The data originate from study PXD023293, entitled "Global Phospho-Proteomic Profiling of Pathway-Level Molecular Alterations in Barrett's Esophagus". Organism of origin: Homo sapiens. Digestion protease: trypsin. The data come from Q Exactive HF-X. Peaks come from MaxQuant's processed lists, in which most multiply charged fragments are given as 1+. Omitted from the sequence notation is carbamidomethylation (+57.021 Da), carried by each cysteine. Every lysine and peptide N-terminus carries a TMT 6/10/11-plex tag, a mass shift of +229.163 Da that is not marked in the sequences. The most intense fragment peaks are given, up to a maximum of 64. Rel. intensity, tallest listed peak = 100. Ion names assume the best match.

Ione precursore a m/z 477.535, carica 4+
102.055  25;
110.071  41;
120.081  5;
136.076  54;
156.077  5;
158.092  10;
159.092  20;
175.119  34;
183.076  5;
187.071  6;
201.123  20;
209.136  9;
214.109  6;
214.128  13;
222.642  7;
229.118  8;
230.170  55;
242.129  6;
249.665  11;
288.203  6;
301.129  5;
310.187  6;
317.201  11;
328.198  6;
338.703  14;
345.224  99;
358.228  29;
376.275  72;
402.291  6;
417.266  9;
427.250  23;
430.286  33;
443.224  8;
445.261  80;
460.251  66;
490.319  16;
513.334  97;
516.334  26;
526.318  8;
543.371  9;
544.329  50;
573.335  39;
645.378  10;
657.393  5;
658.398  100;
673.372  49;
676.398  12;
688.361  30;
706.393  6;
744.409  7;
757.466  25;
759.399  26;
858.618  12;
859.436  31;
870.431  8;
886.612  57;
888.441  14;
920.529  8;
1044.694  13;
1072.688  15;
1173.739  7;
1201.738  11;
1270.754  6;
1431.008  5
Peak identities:
mz,ion
102.06,immonium E
159.09,immonium W
230.17,cleaved tag
310.19,y3^2
317.20,b1
376.28,y1
402.29,a2
430.29,b2
490.32,y2
706.39,y4
858.62,a4
886.61,b4
1044.69,a5
1072.69,b5
1173.74,a6
1201.74,b6
1270.75,b7-H2O
Rank 1: SLVKWESENK
ID confidence: confident
Alternatives: none close
Elemental formula: C78[13C]12H146N17[15N]3O24
Species: Homo sapiens
Order not shown by the fragments: V3-K4